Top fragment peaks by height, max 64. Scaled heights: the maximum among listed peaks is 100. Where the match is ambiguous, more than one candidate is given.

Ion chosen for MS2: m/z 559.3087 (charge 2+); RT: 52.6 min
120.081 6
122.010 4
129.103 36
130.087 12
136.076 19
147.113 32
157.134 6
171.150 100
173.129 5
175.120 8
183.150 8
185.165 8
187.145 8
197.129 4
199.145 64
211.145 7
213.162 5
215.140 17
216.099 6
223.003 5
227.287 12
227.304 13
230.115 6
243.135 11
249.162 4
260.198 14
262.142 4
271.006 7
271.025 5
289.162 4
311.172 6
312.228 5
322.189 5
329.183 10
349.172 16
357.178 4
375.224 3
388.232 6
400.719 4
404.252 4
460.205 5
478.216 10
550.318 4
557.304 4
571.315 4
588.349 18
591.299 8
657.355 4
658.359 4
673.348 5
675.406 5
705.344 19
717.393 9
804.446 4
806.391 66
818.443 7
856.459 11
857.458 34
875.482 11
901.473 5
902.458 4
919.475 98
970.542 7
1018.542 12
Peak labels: 171.150 -> a2, 919.475 -> y8, 806.391 -> y7, 199.145 -> b2, 129.103 -> y1-H2O, 147.113 -> y1, 705.344 -> y6, 215.140 -> int(IT), 349.172 -> y3, 130.087 -> y1-NH3, 1018.542 -> y9, 243.135 -> int(LE), 329.183 -> int(ITN), 478.216 -> y4, 591.299 -> y5, 185.165 -> int(VI-CO), 187.145 -> int(IT-CO), 216.099 -> int(TN), 311.172 -> int(ITN-H2O), 901.473 -> y8-H2O, 312.228 -> b3, 213.162 -> int(VI), 460.205 -> y4-H2O, 357.178 -> int(NLE), 197.129 -> int(IT-H2O), 262.142 -> y2
Assignment: VVITNLESDK, confident, 99%
Mods: none
Calculated mass: 1116.6027 Da
Error: +0.2 ppm
Backbone bonds with an ion: 9 of 9
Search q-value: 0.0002
Observed mass: 1116.603 Da

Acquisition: Material from Arabidopsis thaliana was analysed. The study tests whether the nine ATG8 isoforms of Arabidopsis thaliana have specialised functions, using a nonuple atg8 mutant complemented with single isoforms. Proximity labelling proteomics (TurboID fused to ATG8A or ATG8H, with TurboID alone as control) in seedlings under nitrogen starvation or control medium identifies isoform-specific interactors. The sample: strain: Col-0; material: seedlings, 7-day-old; extract: streptavidin pull-down of biotinylated proteins, on-bead trypsin digest. For digestion, trypsin was used. MS2 spectra: HCD, acquired on Orbitrap Exploris 480.